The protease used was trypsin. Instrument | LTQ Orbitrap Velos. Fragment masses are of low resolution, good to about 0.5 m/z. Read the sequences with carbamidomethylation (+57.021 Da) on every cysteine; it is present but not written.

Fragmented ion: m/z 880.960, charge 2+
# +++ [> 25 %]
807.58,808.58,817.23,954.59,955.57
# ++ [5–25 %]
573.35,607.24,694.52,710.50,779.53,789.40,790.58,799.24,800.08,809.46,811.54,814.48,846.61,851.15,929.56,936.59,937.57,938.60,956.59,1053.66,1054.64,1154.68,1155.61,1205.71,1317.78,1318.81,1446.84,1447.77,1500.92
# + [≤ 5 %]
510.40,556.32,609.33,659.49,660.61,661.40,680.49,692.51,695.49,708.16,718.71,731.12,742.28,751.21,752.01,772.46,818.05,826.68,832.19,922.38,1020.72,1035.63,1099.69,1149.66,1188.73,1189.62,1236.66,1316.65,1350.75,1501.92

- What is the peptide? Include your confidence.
  KWEYTVPFHQALNK
Est. probability: 99%
Other candidates: n/a

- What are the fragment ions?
  954.59 → y8
955.57 → y8 13C
807.58 → b6
817.23 → y13++
789.40 → b6-H2O
937.57 → y8-NH3
1053.66 → y9
1154.68 → y10
1317.78 → y11
694.52 → b11++
790.58 → b6-H2O 13C
1155.61 → y10 13C
1446.84 → y12
936.59 → y8-H2O
573.35 → y5
710.50 → y6
1318.81 → y11 13C
1500.92 → b12
779.53 → a6
1447.77 → y12 13C
607.24 → b4
938.60 → y8-NH3 13C
1054.64 → y9 13C
1188.73 → b9
556.32 → y5-NH3
1501.92 → b12 13C
1316.65 → b10
1189.62 → b9 13C
680.49 → a5
692.51 → y6-H2O
1035.63 → y9-H2O

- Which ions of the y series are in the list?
  y5, y6, y8, y9, y10, y11, y12 and y13.

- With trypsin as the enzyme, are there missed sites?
  Cleavage was missed after K1, for a total of 1.